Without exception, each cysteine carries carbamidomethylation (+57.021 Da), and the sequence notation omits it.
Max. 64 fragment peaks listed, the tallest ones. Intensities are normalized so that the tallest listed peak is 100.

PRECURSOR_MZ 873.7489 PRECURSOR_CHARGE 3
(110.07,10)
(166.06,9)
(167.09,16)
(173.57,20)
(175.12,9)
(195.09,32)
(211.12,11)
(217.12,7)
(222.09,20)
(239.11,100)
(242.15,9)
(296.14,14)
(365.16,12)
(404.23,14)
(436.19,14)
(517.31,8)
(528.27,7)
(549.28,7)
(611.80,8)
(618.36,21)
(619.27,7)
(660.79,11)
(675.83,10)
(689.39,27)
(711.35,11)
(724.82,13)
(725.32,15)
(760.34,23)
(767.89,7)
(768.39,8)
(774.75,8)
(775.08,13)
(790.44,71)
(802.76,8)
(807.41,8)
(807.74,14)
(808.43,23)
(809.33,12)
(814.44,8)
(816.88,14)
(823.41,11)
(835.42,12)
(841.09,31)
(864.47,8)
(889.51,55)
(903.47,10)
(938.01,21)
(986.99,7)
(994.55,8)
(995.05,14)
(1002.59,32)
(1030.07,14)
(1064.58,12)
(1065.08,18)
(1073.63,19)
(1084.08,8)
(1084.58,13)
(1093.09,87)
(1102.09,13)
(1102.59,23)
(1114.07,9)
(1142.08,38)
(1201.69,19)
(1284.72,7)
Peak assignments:
175.12	y1 +R
404.23	y4 +GTA
517.31	y5 +L
618.36	y6 +T
689.39	y7 +A
790.44	y8 +T
889.51	y9 +V
1002.59	y10 +L
1073.63	y11 +A
1201.69	y12 +Q
986.99	y18(2+)
239.11	b2 +TH
296.14	b3 +G
619.27	b11(2+)
809.33	b14(2+) +T(+79.97)QA
1284.72	y13-H3PO4
864.47	y17-H3PO4(2+)
938.01	y18-H3PO4(2+)
994.55	y19-H3PO4(2+)
1030.07	y20-H3PO4(2+)
1142.08	y22-H3PO4(2+)
365.16	b4-H3PO4
436.19	b5-H3PO4
549.28	b6-H3PO4
660.79	b12-H3PO4(2+)
724.82	b13-H3PO4(2+)
760.34	b14-H3PO4(2+)
816.88	b15-H3PO4(2+)
211.12	a2
841.09	precursor-H3PO4(3+)
167.09	internal HG-CO
195.09	internal HG
110.07	H immonium
725.32	b13-H3PO4(2+) 13C
995.05	y19-H3PO4(2+) 13C
Possible sequences:
#1 THGS(+79.97)ALFTRGET(+79.97)QALVTATLGTAR | probable, 85%
#2 THGS(+79.97)ALFT(+79.97)RGETQALVTATLGTAR | unlikely, 10%
The site of the modification is ambiguous.
Monoisotopic mass: 2618.2255 Da
Precursor mass error: -0.2 ppm
Explained intensity: 64%
Backbone bonds with an ion: 14 of 23
Measured neutral mass: 2618.225 Da

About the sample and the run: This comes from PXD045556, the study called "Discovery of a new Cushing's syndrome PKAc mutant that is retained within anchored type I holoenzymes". Species listed for the study: Escherichia coli and Homo sapiens. Conditions of this sample: material: purified recombinant PKA catalytic subunit; genotype: PKAc W196G; method: nano-LC C18, Orbitrap Fusion, HCD DDA.